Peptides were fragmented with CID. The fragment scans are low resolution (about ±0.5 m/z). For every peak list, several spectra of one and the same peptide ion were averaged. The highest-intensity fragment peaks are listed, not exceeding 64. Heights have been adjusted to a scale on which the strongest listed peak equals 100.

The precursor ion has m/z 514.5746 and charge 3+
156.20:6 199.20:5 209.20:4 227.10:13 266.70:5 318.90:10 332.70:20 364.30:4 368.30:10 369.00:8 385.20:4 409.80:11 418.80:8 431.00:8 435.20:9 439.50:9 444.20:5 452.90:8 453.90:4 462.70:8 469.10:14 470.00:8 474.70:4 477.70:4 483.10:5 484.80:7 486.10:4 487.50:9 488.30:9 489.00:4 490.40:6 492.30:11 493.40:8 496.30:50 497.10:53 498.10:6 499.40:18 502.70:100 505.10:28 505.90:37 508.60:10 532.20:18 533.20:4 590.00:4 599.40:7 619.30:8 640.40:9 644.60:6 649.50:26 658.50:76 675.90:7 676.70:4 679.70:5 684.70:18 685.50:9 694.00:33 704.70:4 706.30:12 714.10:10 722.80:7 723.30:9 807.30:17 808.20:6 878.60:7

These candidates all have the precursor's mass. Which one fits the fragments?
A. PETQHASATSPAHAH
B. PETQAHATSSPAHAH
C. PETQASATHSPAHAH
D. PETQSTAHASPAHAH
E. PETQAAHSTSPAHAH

B, namely PETQAHATSSPAHAH. Count of matched b and y ions: 16 for A, 21 for B, 15 for C, 14 for D and 16 for E.

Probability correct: 0.99
Peak assignments: y1+ (156.20) | y2+ or b2+ (227.10) | y5++ (266.70) | b6++ (332.70) | y3+ (364.30) | b7++ (368.30) | b8-H2O++ (409.80) | b8++ (418.80) | y4+ (435.20) | y10-H2O++ (499.40) | b10++ (505.90) | y5+ (532.20) | y5+ isotope (533.20) | b12++ (590.00) | y6+ (619.30) | b13-H2O++ or y13-H2O++ (649.50) | y13++ or b13++ (658.50) | b14++ (694.00) | y7+ (706.30) | y14++ (723.30) | y8+ (807.30) | y8+ isotope (808.20)